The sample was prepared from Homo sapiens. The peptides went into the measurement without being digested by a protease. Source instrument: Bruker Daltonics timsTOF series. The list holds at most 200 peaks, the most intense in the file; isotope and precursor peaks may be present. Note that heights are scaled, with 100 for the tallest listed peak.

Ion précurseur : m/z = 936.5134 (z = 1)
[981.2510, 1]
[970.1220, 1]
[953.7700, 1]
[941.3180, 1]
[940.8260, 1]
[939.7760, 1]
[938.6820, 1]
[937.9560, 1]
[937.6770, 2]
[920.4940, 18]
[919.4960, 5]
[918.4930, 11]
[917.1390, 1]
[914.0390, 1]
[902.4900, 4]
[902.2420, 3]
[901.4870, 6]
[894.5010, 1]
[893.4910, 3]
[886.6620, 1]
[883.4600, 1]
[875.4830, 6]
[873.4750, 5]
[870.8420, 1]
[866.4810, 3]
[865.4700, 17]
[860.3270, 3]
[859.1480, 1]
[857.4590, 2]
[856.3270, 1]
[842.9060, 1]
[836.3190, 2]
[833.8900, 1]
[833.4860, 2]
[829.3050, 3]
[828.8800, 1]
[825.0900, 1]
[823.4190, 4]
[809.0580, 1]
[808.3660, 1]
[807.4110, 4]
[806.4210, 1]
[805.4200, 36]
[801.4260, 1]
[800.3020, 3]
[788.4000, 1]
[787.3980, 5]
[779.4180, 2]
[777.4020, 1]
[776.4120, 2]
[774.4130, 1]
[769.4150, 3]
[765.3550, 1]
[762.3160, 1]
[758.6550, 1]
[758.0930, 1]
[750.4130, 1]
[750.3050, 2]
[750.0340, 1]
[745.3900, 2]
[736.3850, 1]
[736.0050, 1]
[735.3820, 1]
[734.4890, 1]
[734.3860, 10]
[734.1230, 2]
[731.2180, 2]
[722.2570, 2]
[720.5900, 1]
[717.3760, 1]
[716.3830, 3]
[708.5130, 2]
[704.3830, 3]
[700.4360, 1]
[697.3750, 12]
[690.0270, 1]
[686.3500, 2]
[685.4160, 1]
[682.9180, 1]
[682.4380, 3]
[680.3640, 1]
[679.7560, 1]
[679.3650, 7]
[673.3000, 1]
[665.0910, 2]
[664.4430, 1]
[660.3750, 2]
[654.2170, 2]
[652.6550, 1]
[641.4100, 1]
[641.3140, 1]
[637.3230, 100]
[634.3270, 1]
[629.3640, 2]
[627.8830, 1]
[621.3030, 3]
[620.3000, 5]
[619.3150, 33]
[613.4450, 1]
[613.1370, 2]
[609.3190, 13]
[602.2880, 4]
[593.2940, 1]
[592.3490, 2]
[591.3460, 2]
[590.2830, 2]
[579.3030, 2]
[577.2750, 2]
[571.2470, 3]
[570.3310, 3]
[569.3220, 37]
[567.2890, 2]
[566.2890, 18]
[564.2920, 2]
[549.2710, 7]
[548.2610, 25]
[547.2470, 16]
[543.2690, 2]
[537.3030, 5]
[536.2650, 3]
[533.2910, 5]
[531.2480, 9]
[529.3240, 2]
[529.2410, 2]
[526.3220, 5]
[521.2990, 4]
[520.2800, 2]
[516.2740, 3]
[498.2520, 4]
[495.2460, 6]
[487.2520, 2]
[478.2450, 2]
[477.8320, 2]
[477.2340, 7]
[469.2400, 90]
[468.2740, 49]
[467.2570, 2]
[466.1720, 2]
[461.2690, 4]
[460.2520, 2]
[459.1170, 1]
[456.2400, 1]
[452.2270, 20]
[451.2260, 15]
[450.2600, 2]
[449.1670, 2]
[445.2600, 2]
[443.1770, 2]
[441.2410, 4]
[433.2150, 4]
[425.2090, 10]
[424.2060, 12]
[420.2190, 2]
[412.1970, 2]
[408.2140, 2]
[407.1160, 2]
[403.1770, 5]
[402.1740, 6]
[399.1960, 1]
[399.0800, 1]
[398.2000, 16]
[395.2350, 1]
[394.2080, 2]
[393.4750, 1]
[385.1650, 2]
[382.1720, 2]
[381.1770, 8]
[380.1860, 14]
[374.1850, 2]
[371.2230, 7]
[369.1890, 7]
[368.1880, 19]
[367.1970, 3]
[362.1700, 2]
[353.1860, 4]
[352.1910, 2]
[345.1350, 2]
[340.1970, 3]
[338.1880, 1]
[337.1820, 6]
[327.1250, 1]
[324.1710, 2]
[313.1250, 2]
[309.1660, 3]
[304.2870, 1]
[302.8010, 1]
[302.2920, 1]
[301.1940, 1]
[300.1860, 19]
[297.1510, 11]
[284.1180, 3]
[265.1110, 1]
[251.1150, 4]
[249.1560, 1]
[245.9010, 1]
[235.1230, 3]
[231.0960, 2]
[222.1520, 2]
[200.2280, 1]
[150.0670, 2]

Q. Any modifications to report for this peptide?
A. Negative.

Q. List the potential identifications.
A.
  APAQTPAPAL: 99%

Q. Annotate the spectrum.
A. y3 300.1860, y4 371.2230, y5 468.2740, y6 569.3220, y7 697.3750, y9 865.4700, b4 368.1880, b5 469.2400, b6 566.2890, b7 637.3230, b8 734.3860, b9 805.4200, y7-H2O 679.3650, y8-H2O 750.4130, b5-H2O 451.2260, b6-H2O 548.2610, b6-NH3 549.2710, b7-H2O 619.3150, b7-NH3 620.3000, b8-H2O 716.3830, b9-H2O 787.3980, a4 340.1970, a5 441.2410, a7 609.3190, parent-H2O 918.4930, int. PAQ 297.1510, int. PAPA 337.1820, int. TPAP 367.1970, int. PAQT 398.2000, int. PAQTP 495.2460, y3 isotope 301.1940, int. PAPA isotope 338.1880, b4 isotope 369.1890, int. PAQT isotope 399.1960, b6 isotope 567.2890, y6 isotope 570.3310, b7-NH3 isotope 621.3030, y7-H2O isotope 680.3640, b8-H2O isotope 717.3760, b8 isotope 735.3820, b8 2nd isotope 736.3850, b9-H2O isotope 788.4000, b9 isotope 806.4210, y9 isotope 866.4810, parent-H2O isotope 919.4960

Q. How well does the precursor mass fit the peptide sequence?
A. Expected m/z 936.5149; deviation -1.6 ppm.

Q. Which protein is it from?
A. Eukaryotic translation initiation factor 3 subunit F (EIF3F, O00303), residues 68 to 77.

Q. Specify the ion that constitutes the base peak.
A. The signal at m/z 637.3230 is annotated b7: the first 7 residues (APAQTPA), charge 1+.

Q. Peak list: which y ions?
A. y3, y4, y5, y6, y7 and y9.